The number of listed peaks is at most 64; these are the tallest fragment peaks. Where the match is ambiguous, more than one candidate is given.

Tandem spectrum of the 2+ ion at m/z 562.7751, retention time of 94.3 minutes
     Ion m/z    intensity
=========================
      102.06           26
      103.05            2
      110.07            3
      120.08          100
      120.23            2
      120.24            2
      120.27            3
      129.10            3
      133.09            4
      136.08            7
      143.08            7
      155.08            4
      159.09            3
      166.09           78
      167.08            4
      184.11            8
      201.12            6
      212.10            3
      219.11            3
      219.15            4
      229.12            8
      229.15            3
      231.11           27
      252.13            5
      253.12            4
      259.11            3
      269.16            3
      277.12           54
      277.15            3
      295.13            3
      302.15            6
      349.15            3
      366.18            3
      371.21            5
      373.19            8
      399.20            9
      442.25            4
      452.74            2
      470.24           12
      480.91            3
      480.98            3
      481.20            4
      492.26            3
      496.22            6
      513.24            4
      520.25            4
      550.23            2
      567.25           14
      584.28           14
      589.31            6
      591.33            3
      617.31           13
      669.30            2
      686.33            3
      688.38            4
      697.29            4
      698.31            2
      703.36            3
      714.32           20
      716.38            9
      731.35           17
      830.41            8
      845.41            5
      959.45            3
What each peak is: 166.09 -> y1+, 295.13 -> y2+, 212.10 -> b2+, 366.18 -> b4+, 513.24 -> b5+, 584.28 -> b6+, 731.35 -> b7+, 277.12 -> y2-H2O+, 349.15 -> b4-NH3+, 496.22 -> b5-NH3+, 567.25 -> b6-NH3+, 714.32 -> b7-NH3+, 184.11 -> a2+, 703.36 -> a7+, 155.08 -> internal PG, 201.12 -> internal VE-CO, 219.11 -> internal FA, 229.12 -> internal VE, 252.13 -> internal PPG, 302.15 -> internal PGF, 373.19 -> internal PGFA, 399.20 -> internal PPGF, 470.24 -> internal PPGFA, 520.25 -> internal PGFAF, 617.31 -> internal PPGFAF, 102.06 -> Imm-E, 120.08 -> Imm-F
Assignment: NPPGFAFVEF
Probability correct: 99%
Lower-ranked matches: n/a
Modified residues: none
Elemental formula: C56H73N11O14
Calculated mass: 1123.5338 Da
Share of listed intensity explained: 73%
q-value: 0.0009
Specificity: one end was not made by the enzyme

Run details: Sample: Drosophila melanogaster. The protein sample was treated with trypsin for digestion. The instrument was Q Exactive, and the fragmentation method was HCD.